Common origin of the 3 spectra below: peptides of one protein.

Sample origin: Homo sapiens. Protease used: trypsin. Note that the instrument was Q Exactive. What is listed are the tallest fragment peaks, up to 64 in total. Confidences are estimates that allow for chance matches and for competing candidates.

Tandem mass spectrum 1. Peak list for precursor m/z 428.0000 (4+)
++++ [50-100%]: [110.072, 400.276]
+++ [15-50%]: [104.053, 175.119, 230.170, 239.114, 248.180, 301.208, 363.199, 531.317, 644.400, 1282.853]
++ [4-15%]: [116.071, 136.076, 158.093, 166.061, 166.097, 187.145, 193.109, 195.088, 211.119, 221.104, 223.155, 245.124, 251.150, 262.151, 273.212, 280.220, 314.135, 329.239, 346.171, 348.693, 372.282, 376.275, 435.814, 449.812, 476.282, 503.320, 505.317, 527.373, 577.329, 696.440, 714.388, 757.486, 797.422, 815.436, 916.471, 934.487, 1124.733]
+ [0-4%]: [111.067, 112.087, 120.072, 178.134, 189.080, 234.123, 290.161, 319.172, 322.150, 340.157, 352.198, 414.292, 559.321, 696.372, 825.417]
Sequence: [+229.1629]-AVMLLHTHTITSR [confident, 99%]
Peak assignments:
- 175.119: y1
- 262.151: y2
- 363.199: y3
- 476.282: y4
- 577.329: y5
- 714.388: y6
- 815.436: y7
- 301.208: b1
- 400.276: b2
- 531.317: b3
- 644.400: b4
- 757.486: b5
- 158.093: y1-NH3
- 245.124: y2-NH3
- 346.171: y3-NH3
- 559.321: y5-H2O
- 348.693: y6-H2O++
- 797.422: y7-H2O
- 934.487: y8-H2O
- 273.212: a1
- 372.282: a2
- 503.320: a3
- 211.119: int. HT-CO
- 221.104: int. HT-H2O
- 223.155: int. LH-CO
- 239.114: int. HT
- 251.150: int. LH
- 352.198: int. LHT
- 104.053: immonium M
- 110.072: immonium H
- 112.087: immonium R-NH3
- 230.170: cleaved tag

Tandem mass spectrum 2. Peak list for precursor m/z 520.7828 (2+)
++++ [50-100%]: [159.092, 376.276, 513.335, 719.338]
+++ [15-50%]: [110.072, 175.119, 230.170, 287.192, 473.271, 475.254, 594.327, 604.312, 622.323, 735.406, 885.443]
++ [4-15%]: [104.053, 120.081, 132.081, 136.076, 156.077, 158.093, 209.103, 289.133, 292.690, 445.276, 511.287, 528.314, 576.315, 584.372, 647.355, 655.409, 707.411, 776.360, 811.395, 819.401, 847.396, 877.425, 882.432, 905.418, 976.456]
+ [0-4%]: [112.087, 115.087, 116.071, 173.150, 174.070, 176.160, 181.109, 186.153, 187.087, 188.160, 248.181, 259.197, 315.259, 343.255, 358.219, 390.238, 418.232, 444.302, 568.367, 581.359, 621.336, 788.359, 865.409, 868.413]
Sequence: [+229.1629]-GMGFLMR [confident, 99%]
Peak assignments:
- 175.119: y1
- 287.192: b1
- 418.232: b2
- 475.254: b3
- 622.323: b4
- 735.406: b5
- 158.093: y1-NH3
- 289.133: y2-NH3
- 604.312: b4-H2O
- 259.197: a1
- 390.238: a2
- 594.327: a4
- 707.411: a5
- 104.053: immonium M
- 112.087: immonium R-NH3
- 120.081: immonium F
- 230.170: cleaved tag

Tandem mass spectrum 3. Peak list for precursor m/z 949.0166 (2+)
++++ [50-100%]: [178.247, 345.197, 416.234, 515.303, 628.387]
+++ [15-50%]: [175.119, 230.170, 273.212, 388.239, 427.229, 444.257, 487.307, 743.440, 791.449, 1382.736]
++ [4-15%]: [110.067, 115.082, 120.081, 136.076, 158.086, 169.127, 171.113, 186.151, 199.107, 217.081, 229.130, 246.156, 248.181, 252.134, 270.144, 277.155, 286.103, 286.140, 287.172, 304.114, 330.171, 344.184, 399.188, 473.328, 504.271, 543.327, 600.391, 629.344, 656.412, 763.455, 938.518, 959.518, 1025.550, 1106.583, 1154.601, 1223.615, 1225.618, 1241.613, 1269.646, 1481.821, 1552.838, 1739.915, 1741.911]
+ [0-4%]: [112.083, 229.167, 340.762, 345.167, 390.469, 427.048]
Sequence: [+229.1629]-DAVLYFSESLVPTAR [confident, 99%]
Peak assignments:
- 175.119: y1
- 246.156: y2
- 444.257: y4
- 543.327: y5
- 656.412: y6
- 743.440: y7
- 959.518: y9
- 1106.583: y10
- 1269.646: y11
- 1382.736: y12
- 1552.838: y14
- 345.197: b1
- 416.234: b2
- 515.303: b3
- 628.387: b4
- 791.449: b5
- 938.518: b6
- 1025.550: b7
- 1154.601: b8
- 1241.613: b9
- 229.130: y2-NH3
- 427.229: y4-NH3
- 1223.615: b9-H2O
- 388.239: a2
- 487.307: a3
- 600.391: a4
- 763.455: a5
- 171.113: int. AV
- 199.107: int. PT
- 217.081: int. SE
- 252.134: int. PTA-H2O
- 270.144: int. PTA
- 277.155: int. LY
- 286.103: int. SES-H2O
- 304.114: int. SES
- 120.081: immonium F
- 136.076: immonium Y
- 230.170: cleaved tag

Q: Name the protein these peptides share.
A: Stalled ribosome sensor GCN1 (GCN1, Q92616).